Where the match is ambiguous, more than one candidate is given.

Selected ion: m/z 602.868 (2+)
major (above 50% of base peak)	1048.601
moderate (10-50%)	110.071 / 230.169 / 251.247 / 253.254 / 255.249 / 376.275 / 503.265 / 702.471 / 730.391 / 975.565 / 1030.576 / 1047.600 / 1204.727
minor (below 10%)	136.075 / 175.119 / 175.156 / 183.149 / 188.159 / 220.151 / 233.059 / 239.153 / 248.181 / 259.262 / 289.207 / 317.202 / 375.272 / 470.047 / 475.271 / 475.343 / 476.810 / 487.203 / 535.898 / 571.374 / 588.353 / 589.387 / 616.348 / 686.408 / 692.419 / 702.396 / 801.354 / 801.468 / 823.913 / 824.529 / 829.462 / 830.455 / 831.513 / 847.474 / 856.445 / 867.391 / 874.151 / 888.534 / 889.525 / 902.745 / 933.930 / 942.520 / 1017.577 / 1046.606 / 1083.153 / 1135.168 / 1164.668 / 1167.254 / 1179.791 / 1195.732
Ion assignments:
230.17  tag ion
289.21  a1
317.20  b1
376.28  y1
475.27  a3
475.34  y2
503.27  b3
571.37  y3-H2O
588.35  a4
589.39  y3
616.35  b4
702.40  a5
702.47  y4
730.39  b5
801.47  a6
829.46  b6
831.51  y5
888.53  y6
1204.73  prec
Proposed peptide: (+229.16)-SGEINVK(+229.16) (confidence 99%)
Calculated monoisotopic mass: 1203.7229 Da
Share of listed intensity explained: 39%
Bond coverage: 6 of 6
Taxon: Mytilus galloprovincialis
Order not shown by the fragments: none

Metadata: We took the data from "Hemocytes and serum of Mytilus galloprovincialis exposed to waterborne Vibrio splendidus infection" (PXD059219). In terms of species, the sample is from Mytilus galloprovincialis. Peptides were produced with trypsin as the protease. Data were collected on LTQ Orbitrap Elite.